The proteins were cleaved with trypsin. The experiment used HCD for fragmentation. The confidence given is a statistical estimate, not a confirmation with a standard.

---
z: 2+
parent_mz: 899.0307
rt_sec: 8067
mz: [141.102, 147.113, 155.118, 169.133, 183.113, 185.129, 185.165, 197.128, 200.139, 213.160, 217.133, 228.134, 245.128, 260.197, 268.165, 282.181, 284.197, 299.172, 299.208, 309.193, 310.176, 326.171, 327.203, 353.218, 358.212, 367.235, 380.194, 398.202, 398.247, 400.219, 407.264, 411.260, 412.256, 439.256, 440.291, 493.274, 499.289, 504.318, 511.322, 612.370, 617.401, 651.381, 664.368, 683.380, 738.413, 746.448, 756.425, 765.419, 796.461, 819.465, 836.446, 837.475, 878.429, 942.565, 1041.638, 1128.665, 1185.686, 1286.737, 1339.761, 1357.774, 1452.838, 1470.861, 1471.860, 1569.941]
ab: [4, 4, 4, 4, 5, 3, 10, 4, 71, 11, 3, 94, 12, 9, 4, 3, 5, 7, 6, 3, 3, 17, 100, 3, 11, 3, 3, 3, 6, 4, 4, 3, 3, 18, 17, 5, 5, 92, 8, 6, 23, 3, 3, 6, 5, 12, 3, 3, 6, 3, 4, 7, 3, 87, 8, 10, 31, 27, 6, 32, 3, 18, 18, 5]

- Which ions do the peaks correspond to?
  147.11: y1 | 260.20: y2 | 407.26: y3 | 504.32: y4 | 617.40: y5 | 746.45: y6 | 942.57: y8 | 1041.64: y9 | 1128.67: y10 | 1185.69: y11 | 1286.74: y12 | 1357.77: y13 | 1470.86: y14 | 228.13: b2 | 327.20: b3 | 440.29: b4 | 511.32: b5 | 612.37: b6 | 756.43: b8 | 1339.76: y13-H2O | 1452.84: y14-H2O | 309.19: b3-H2O | 310.18: b3-NH3 | 651.38: b7-H2O | 738.41: b8-H2O | 837.48: b9-H2O | 200.14: a2 | 299.21: a3 | 169.13: internal-VP-CO | 185.13: internal-IA | 185.17: internal-IV-CO | 197.13: internal-VP | 213.16: internal-IV | 217.13: internal-PF-CO | 245.13: internal-PF | 284.20: internal-VIA | 326.17: internal-PVE | 358.21: internal-LPF | 439.26: internal-PVEL | 683.38: internal-PVELPF | 1471.86: y14+i

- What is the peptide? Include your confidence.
  NIVIATGSVPVELPFLK [very strong]